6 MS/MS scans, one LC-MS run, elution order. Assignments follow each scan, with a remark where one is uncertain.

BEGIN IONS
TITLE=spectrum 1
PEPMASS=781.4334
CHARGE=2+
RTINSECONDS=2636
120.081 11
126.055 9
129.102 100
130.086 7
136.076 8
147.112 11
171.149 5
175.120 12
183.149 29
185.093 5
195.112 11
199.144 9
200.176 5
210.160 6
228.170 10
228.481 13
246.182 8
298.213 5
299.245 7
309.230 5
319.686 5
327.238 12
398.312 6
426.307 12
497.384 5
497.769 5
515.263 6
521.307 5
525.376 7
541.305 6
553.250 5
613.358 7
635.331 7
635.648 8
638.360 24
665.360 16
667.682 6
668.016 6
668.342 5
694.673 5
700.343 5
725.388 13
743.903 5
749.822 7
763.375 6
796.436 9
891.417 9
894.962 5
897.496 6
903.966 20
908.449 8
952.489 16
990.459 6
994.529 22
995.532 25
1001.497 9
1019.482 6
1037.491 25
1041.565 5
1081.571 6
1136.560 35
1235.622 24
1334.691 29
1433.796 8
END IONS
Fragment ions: 147.11 is y1+ | 246.18 is y2+ | 521.31 is y4+ | 665.36 is y6+ | 908.45 is y8+ | 1037.49 is y9+ | 1136.56 is y10+ | 1235.62 is y11+ | 1334.69 is y12+ | 228.17 is b2+ | 327.24 is b3+ | 426.31 is b4+ | 525.38 is b5+ | 897.50 is b8+ | 1041.57 is b10+ | 129.10 is y1-H2O+ | 130.09 is y1-NH3+ | 891.42 is y8-NH3+ | 1019.48 is y9-H2O+ | 210.16 is b2-H2O+ | 309.23 is b3-H2O+ | 200.18 is a2+ | 299.25 is a3+ | 398.31 is a4+ | 497.38 is a5+ | 298.21 is VVV internal | 120.08 is immonium F
Putative peptide: KVVVVEQN[Deamidated]GSFQVK
Assignment confidence: confident, 99%
Modifications: deamidation on N8

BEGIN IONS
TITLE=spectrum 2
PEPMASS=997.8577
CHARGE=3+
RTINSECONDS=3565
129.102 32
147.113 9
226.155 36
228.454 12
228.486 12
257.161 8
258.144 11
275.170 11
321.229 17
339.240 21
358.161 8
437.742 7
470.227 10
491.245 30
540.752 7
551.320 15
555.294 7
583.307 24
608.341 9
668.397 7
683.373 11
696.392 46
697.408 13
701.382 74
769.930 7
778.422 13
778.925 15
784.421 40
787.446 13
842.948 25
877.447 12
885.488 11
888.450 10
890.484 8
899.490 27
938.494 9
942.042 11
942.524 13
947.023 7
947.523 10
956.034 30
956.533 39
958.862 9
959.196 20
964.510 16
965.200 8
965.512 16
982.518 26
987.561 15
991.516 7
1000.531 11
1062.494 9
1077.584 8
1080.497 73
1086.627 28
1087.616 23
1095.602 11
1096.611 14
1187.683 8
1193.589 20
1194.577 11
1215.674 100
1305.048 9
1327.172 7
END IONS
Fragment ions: 147.11 is y1+ | 275.17 is y2+ | 491.25 is y4+ | 701.38 is y6+ | 1080.50 is y9+ | 540.75 is y9++ | 1193.59 is y10+ | 888.45 is y15++ | 226.16 is b2+ | 339.24 is b3+ | 551.32 is b5+ | 787.45 is b7+ | 437.74 is b8++ | 987.56 is b9+ | 1086.63 is b10+ | 1215.67 is b11+ | 608.34 is b11++ | 778.42 is b14++ | 842.95 is b15++ | 899.49 is b16++ | 956.03 is b17++ | 129.10 is y1-H2O+ | 257.16 is y2-H2O+ | 258.14 is y2-NH3+ | 683.37 is y6-H2O+ | 784.42 is y7-H2O+ | 982.52 is y9-H3PO4+ | 1062.49 is y9-H2O+ | 1095.60 is y10-H3PO4+ | 321.23 is b3-H2O+ | 890.48 is b16-H2O++ | 947.02 is b17-H2O++ | 947.52 is b17-NH3++ | 1096.61 is b20-H3PO4++ | 1187.68 is a11+ | 991.52 is precursor-H2O+++ | 358.16 is DEI internal | 470.23 is EPKD internal | 583.31 is PKDEI internal | 696.39 is PKDEIL internal | 778.93 is b14++ M+1 | 956.53 is b17++ M+1
Putative peptide: KPLPDHVSIVEPKDEILPT[Phospho]TPISEQK as its M+1 isotope
Assignment confidence: probable, 90%
Modifications: phosphorylation on T19

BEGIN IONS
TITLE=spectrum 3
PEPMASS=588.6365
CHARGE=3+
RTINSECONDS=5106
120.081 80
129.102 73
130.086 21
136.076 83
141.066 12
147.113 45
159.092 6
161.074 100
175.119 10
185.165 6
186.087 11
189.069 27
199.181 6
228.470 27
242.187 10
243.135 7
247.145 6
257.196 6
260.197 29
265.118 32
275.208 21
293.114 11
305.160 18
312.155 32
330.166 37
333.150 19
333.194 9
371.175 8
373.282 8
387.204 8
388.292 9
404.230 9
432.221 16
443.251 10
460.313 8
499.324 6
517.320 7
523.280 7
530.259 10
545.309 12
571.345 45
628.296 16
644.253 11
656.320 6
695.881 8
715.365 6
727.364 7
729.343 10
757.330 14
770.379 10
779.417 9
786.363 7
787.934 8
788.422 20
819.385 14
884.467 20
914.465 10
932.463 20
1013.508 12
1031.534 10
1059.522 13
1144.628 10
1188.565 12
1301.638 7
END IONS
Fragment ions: 147.11 is y1+ | 275.21 is y2+ | 388.29 is y3+ | 656.32 is y5+ | 819.39 is y6+ | 932.46 is y7+ | 1031.53 is y8+ | 1144.63 is y9+ | 695.88 is y11++ | 788.42 is y14++ | 189.07 is b2+ | 129.10 is y1-H2O+ | 130.09 is y1-NH3+ | 257.20 is y2-H2O+ | 499.32 is y4-H2O+ | 914.47 is y7-H2O+ | 779.42 is y14-H2O++ | 715.37 is b8-H2O+ | 161.07 is a2+ | 186.09 is GGA internal | 242.19 is IK internal | 243.14 is EI internal | 247.15 is FV internal | 120.08 is immonium F | 136.08 is immonium Y
Putative peptide: GMGGAFVLVLYDEIKK with an aluminium ion in place of three protons (+23.958 Da) (unlocalised)
Assignment confidence: possible, 45%
Other candidates: GMGGAFVLVLYDELKK + an aluminium ion in place of three protons (+23.958 Da) (site open) (possible, 45%)
I/L variants: identical fragment masses.

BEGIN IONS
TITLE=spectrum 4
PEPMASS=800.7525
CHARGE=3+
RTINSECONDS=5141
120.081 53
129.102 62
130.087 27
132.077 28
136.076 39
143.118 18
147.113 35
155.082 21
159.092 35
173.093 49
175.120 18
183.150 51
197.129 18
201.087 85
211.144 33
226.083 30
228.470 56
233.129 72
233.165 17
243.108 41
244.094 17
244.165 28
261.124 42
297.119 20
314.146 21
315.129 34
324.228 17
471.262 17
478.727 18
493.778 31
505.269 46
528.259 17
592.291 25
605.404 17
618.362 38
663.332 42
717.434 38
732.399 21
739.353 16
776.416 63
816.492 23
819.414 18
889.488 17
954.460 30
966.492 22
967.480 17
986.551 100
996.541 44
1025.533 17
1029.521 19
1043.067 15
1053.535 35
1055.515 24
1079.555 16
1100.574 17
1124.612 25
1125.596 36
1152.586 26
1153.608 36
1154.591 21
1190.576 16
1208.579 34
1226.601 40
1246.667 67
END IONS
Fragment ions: none made
Putative peptide: unknown

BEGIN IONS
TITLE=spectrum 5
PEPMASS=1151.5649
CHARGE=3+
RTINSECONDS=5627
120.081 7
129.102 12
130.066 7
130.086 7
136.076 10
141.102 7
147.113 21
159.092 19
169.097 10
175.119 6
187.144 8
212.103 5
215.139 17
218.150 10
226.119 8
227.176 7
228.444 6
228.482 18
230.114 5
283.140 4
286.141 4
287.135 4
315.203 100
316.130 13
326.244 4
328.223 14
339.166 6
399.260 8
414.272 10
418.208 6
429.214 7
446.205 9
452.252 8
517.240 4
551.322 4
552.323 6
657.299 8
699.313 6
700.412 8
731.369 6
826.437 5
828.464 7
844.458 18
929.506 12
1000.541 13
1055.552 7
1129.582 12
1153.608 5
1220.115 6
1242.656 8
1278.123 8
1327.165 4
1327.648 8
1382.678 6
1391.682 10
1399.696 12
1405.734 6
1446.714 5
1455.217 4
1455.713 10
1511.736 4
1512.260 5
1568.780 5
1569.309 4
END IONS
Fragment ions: 147.11 is y1+ | 218.15 is y2+ | 315.20 is y3+ | 414.27 is y4+ | 828.46 is y8+ | 929.51 is y9+ | 1000.54 is y10+ | 1129.58 is y11+ | 1405.73 is y13+ | 215.14 is b2+ | 328.22 is b3+ | 399.26 is b4+ | 844.46 is b8+ | 1055.55 is b10+ | 129.10 is y1-H2O+ | 130.09 is y1-NH3+ | 187.14 is a2+ | 141.10 is AP-CO internal | 169.10 is AP internal | 212.10 is PN internal | 226.12 is PQ internal | 227.18 is LI internal | 230.11 is TQ internal | 283.14 is PQG internal | 287.14 is TNA internal | 446.21 is PQGY internal | 657.30 is PQGYPN internal | 120.08 is immonium F | 136.08 is immonium Y | 159.09 is immonium W
Putative peptide: TLIAPQGYPNPEN[Deamidated]FSWTEYLEATQTNAVPAK as its M+1 isotope
Assignment confidence: possible, 55%
Other candidates: TLIAPQGYPNPENFSWTEYLEATQTNAVPAK as its M+2 isotope (unlikely, 30%); TLIAPQGYPN[Deamidated]PENFSWTEYLEATQTNAVPAK as its M+1 isotope (unlikely, 5%)
Deamidation and a 13C precursor both add about 1 Da.

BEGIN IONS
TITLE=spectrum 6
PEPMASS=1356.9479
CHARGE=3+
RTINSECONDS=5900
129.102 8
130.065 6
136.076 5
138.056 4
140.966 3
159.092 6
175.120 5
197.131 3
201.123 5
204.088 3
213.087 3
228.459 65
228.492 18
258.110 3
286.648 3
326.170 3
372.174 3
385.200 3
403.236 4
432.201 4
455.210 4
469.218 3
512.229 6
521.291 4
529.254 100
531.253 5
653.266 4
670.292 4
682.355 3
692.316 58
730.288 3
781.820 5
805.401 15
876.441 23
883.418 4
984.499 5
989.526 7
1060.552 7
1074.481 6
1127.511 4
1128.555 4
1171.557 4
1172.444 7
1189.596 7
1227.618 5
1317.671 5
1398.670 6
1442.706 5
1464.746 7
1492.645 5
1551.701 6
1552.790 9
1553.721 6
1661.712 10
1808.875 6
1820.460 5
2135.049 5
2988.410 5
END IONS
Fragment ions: 175.12 is y1+ | 432.20 is y4+ | 529.25 is y5+ | 692.32 is y6+ | 805.40 is y7+ | 876.44 is y8+ | 989.53 is y9+ | 1060.55 is y10+ | 1189.60 is y11+ | 1317.67 is y12+ | 1464.75 is y13+ | 1808.88 is y16+ | 653.27 is b12++ | 781.82 is b15++ | 1661.71 is b16+ | 512.23 is y5-NH3+ | 213.09 is PD internal | 258.11 is EQ internal | 326.17 is PID internal | 136.08 is immonium Y | 159.09 is immonium W
Putative peptide: M[Oxidation]SDSADKPIDNDAEGVWSPDIEQSFQEALAIYPPCGR as its M+1 isotope
Assignment confidence: probable, 90%
Modifications: oxidation on M1

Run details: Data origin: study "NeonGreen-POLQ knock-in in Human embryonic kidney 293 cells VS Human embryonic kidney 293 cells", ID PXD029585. The sample was taken from Homo sapiens. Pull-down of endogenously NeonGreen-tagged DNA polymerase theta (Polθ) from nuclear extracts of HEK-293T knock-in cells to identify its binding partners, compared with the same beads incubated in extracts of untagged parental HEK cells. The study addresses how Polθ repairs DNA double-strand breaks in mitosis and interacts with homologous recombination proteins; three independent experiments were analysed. Experimental condition: strain: HEK-293T; material: nuclear extract; extract: mNeonGreen-Trap immunoprecipitation. Proteins were cut into peptides with trypsin. Instrument: Orbitrap Exploris 480 (fragmentation by HCD).